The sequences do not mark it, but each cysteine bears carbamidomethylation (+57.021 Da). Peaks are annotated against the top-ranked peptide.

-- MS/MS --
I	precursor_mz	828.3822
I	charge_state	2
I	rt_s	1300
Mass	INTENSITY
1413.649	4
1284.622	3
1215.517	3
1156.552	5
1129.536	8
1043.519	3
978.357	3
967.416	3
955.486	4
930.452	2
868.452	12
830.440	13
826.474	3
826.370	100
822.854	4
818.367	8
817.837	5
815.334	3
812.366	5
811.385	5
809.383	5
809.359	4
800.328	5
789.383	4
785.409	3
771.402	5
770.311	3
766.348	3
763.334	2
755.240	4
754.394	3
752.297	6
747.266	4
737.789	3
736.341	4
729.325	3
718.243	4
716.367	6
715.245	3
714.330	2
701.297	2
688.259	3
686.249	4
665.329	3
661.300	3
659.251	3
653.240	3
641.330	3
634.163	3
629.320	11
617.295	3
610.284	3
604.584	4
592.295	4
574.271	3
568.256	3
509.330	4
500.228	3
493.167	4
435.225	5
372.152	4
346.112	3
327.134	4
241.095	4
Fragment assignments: 771.402 -> y7+; 868.452 -> y8+; 955.486 -> y9+; 1156.552 -> y11+; 1284.622 -> y12+; 1413.649 -> y13+; 372.152 -> b3+; 770.311 -> b7-H2O+
What it could be:
- NQEQNSSPPVGVEDR: 90%
PTMs: none; Molecular formula: C66H106N22O28; Share of listed intensity explained: 11%; Bonds covered: 6 of 14; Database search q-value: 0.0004; Protein match: E3 ubiquitin-protein ligase RMA (At2g42030, A0A178VX87); Residues: 350-364; Stretches of unproven order: N1-Q2, N5-S6, P9-R15

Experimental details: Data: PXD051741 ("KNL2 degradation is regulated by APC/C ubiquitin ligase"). The biological material was derived from Arabidopsis thaliana. The study asks how the kinetochore protein KNL2 is degraded in Arabidopsis and tests the role of the APC/C ubiquitin ligase. Tagged KNL2 was affinity-purified from Arabidopsis suspension cells, and the co-purified proteins were identified by gel-based LC-MS/MS to find interaction partners, including ubiquitin-pathway proteins. The sample: extract: IgG bead affinity purification, in-gel tryptic digest. enzyme=trypsin. Run on maXis.